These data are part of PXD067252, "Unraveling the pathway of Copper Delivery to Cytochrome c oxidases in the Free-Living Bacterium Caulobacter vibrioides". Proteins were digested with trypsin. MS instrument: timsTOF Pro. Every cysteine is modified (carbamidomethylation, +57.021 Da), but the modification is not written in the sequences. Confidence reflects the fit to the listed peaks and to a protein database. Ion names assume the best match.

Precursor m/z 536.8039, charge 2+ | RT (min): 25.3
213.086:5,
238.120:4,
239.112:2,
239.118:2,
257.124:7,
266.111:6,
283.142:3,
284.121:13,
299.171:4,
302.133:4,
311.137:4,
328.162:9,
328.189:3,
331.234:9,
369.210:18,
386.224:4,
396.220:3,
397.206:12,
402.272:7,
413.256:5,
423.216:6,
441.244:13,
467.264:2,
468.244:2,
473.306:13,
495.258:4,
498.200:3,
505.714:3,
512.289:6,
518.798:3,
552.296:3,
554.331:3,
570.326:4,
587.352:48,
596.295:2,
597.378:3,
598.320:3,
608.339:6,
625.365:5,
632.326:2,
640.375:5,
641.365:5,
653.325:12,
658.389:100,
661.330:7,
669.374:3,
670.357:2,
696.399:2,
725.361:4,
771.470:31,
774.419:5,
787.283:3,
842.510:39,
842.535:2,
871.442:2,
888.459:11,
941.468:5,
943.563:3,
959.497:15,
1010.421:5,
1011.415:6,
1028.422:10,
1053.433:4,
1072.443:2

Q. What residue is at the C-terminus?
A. The residue is lysine (K).

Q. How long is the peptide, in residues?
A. 11 residues.

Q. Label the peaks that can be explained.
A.
y3: 331.234
y4: 402.272
y5: 473.306
y6: 587.352
y7: 658.389
y8: 771.470
y9: 842.510
y10: 943.563
b3: 302.133
y6-NH3: 570.326
y7-NH3: 641.365
b2-H2O: 213.086
b3-H2O: 284.121
b4-H2O: 397.206
b5-H2O: 468.244
b7-H2O: 653.325
int(ANA): 257.124
int(ANAA): 328.162

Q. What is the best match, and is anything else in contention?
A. ETALANAAIAK (99%)
Probably co-isolated: IANLTEHFK (2+, m/z 536.79): b3 299.171, y5 661.330, y6 774.419, y7 888.459, y8 959.497